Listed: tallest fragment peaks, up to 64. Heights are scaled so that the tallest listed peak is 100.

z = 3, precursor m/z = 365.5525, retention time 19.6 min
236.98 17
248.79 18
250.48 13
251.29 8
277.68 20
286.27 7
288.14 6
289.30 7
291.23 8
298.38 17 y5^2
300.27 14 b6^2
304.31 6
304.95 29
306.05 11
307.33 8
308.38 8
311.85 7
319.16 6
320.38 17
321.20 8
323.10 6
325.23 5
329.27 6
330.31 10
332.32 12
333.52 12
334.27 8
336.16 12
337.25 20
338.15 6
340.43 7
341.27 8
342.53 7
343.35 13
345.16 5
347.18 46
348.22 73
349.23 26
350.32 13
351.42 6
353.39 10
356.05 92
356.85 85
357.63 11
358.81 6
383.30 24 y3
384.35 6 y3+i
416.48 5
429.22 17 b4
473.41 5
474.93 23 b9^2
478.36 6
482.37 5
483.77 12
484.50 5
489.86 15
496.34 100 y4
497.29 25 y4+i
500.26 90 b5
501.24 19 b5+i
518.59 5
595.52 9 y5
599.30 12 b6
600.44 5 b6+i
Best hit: RTGNAVLVHK, 0.95
Mods: none; Molecular formula: C47H83N17O13; Monoisotopic mass: 1093.6356 Da; Matched intensity: 32%; Bond coverage: 5 of 9; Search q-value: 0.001; Observed mass: 1093.636 Da; Residues the ladder does not order: R1-N4, V8-H9

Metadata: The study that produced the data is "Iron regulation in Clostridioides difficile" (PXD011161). Organism of origin: Clostridioides difficile 050-P50-2011. Sample details: material: cells (cytoplasmic proteome); genotype: wild type; treatment: low iron; dose: 0.2 µM iron; time: exponential growth phase; medium: Clostridium difficile minimal medium (CDMM). The peptides come from proteins digested with trypsin. Instrument used: LTQ Orbitrap Elite. Fragmentation used: CID. Fragment masses are of low resolution, good to about 0.5 m/z.